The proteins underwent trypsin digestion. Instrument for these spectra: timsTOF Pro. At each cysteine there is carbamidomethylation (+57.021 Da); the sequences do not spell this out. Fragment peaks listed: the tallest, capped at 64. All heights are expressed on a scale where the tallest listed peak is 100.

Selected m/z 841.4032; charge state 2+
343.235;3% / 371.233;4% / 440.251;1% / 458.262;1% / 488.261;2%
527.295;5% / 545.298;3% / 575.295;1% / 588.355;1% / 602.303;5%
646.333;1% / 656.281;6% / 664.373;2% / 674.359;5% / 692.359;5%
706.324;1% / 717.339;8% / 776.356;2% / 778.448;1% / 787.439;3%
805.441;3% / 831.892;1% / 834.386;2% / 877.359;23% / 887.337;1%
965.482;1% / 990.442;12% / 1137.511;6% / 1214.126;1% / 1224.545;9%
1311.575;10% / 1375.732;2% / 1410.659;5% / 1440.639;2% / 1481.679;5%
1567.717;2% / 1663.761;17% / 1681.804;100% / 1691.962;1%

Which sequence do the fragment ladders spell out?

The precursor m/z of 841.4032 at charge 2+ translates to a neutral mass of 1680.792 Da.

With water plus a proton (19.018) as the starting point, the y ladder from the C-terminus reads:
y(n) 488.261: +469.243 = an unresolved gap
y(n) 602.303: +114.042 = N
y(n) 717.339: +115.036 = D
y(n) 877.359: +160.020 = C(+57.02)
y(n) 990.442: +113.083 = L/I
y(n) 1137.511: +147.069 = F
y(n) 1224.545: +87.034 = S
y(n) 1311.575: +87.030 = S
y(n) 1410.659: +99.084 = V
y(n) 1481.679: +71.020 = A
Delta mass, final y ion to intact peptide (MH+): 200.12 = a gap that fits L/I + S, or T + V (order open)

b series, N-terminal end first, starting from the mass of a proton (1.007):
b(n) 371.233: +370.226 = an unresolved gap
b(n) 458.262: +87.029 = S
b(n) 545.298: +87.036 = S
b(n) 692.359: +147.061 = F
b(n) 805.441: +113.082 = L/I
b(n) 965.482: +160.041 = C(+57.02)

These singly charged ions give only part of the sequence: [200.12]AVSSFLCDN[469.243]. L stands for leucine or isoleucine, which have the same mass.

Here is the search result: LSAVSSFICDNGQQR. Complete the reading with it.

LS weighs 200.116, for the gap of 200.12.
GQQR weighs 469.240, for the gap of 469.243.
Its calculated mass is 1680.789 Da, and the precursor gives 1680.792.

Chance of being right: 99%
Identified fragments: 343.235 [a4]; 371.233 [b4]; 440.251 [b5-H2O]; 458.262 [b5]; 488.261 [y4]; 545.298 [b6]; 602.303 [y5]; 656.281 [y11 2+]; 674.359 [b7-H2O]; 692.359 [b7]; 717.339 [y6]; 776.356 [y14-NH3 2+]; 787.439 [b8-H2O]; 805.441 [b8]; 877.359 [y7]; 965.482 [b9]; 990.442 [y8]; 1137.511 [y9]; 1224.545 [y10]; 1311.575 [y11]; 1410.659 [y12]; 1481.679 [y13]; 1681.804 [p]